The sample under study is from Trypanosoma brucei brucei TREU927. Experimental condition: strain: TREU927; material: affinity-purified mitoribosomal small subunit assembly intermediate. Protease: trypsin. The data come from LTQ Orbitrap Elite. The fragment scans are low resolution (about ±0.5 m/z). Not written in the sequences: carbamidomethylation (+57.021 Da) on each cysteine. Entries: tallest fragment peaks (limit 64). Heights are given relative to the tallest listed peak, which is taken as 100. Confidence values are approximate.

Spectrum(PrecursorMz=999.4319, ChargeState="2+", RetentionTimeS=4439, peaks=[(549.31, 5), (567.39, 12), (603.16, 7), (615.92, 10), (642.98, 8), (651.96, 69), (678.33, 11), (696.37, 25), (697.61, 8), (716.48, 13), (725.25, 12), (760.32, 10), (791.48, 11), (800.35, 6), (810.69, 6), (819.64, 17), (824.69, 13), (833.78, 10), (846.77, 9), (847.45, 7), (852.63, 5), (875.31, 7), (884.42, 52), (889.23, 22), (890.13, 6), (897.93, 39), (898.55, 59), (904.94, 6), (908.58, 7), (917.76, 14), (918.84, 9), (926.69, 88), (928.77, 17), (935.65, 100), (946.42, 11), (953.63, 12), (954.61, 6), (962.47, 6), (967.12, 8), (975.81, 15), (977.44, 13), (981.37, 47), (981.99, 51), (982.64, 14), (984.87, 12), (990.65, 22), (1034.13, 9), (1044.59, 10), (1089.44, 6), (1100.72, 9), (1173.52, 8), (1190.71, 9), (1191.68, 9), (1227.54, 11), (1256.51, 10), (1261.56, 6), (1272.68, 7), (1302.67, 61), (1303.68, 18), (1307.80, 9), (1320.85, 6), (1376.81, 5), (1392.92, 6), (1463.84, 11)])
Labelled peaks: 549.31 y5-H2O+, 567.39 y5+, 678.33 y6-H2O+, 696.37 y6+, 791.48 b8-NH3+, 904.94 y16-H2O++, 946.42 y8+, 990.65 precursor-H2O++, 1173.52 y10-NH3+, 1190.71 y10+, 1302.67 b12+, 1303.68 b12+ isotope, 1376.81 y12-H2O+
Assignment: GNVSVFGFPFPDESFEGK with a calcium ion in place of two protons (+37.947 Da) (unlocalised) (0.40)